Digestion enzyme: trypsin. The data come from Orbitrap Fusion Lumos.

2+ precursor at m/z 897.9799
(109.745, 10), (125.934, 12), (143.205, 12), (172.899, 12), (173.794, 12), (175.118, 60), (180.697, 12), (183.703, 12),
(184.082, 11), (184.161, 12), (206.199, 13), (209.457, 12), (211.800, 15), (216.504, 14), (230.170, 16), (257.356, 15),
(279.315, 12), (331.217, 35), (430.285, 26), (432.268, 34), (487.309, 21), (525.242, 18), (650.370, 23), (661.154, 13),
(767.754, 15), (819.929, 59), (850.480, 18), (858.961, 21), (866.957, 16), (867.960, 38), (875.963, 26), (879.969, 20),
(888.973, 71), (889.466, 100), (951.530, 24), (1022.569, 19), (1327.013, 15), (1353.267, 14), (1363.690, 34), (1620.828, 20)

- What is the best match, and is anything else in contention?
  {"(tmt)-TVGYTVTAPEDTRR": 0.99}

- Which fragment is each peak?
  175.12 y1, 432.27 y3, 331.22 b1, 430.29 b2, 487.31 b3, 650.37 b4, 850.48 b6, 951.53 b7, 1022.57 b8, 1363.69 b11, 1620.83 b13, 888.97 p-H2O^2, 889.47 p-NH3^2, 230.17 intact tag